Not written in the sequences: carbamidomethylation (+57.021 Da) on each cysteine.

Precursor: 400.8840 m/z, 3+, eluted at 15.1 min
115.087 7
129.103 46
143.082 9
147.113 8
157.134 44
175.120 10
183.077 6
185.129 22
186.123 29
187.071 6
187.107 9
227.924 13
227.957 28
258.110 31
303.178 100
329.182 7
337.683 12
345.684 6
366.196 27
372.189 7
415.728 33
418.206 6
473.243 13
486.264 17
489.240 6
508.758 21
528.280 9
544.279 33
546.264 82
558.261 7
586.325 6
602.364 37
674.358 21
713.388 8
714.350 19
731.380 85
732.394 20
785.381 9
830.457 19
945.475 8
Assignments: 175.12 (y1 +R) | 303.18 (y2 +Q) | 418.21 (y3 +D) | 489.24 (y4 +A) | 546.26 (y5 +G) | 674.36 (y6 +K) | 337.68 (y6^2) | 731.38 (y7 +G) | 366.20 (y7^2) | 830.46 (y8 +V) | 415.73 (y8^2) | 945.48 (y9 +D) | 473.24 (y9^2) | 508.76 (y10^2 +A) | 544.28 (y11^2 +A) | 185.13 (b2 +LA) | 714.35 (y7-NH3) | 157.13 (a2) | 115.09 (internal AA-CO) | 143.08 (internal AA) | 186.12 (internal GK) | 187.07 (internal AD) | 258.11 (internal AAD) | 372.19 (internal KGAD)
Best hit: LAADVGKGADQR
Match probability: 99%
Other contenders: none
Modified residues: none | Chemical formula: C49H85N17O18 | Precursor error: +3.6 ppm | Intensity explained: 73% | Cleavages seen: 11 of 11 | Observed mass: 1199.630 Da

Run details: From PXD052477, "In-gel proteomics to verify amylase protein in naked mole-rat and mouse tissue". Organisms in this study: Mus musculus and Heterocephalus glaber. The sample: extract: in-gel tryptic digest. Proteins were cut into peptides with trypsin. Acquisition details: instrument Orbitrap Exploris 480, fragmentation HCD.